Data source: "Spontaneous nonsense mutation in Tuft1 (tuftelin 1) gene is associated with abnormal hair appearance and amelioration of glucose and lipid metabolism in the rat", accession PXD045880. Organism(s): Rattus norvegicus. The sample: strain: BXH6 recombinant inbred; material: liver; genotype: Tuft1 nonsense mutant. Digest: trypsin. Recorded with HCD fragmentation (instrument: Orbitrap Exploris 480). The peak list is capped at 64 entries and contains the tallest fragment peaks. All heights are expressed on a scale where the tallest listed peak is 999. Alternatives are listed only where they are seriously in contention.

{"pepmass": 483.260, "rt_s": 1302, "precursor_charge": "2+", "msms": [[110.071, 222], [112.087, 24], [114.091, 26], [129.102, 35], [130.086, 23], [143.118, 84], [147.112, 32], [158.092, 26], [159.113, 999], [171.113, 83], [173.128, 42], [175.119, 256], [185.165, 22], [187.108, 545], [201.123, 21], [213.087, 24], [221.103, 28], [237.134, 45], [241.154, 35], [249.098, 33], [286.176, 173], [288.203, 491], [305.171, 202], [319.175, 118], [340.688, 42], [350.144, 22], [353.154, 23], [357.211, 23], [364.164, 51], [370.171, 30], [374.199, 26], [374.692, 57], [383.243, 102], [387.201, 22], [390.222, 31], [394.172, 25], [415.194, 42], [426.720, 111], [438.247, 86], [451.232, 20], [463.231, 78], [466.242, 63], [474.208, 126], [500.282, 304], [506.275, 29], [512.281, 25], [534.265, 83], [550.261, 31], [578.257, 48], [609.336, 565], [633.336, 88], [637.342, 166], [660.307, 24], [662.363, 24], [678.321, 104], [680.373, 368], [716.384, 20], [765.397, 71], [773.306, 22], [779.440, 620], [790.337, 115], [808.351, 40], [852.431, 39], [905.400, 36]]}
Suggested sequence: LSQHPDIR, probability 0.90
Modified residues: none
Theoretical neutral mass: 964.5090 Da
Explained intensity: 32%
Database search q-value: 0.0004
Protein: 10-formyltetrahydrofolate dehydrogenase (Aldh1l2, A0A8I5ZRH3)
Location: 658-665
Marked peaks: y1+ (175.119), y2+ (288.203), y4+ (500.282), y5+ (637.342), y5++ (319.175), y6+ (765.397), y7+ (852.431), y7++ (426.720), b2+ (201.123), b4+ (466.242), b6+ (678.321), y1-NH3+ (158.092), y6-H2O++ (374.199), y6-NH3++ (374.692), b6-H2O+ (660.307), b7-H2O++ (387.201), a2+ (173.128), a4+ (438.247), int. HPD (350.144), int. SQH (353.154), int. HPDI (463.231), imm. H (110.071), imm. R-NH3 (112.087)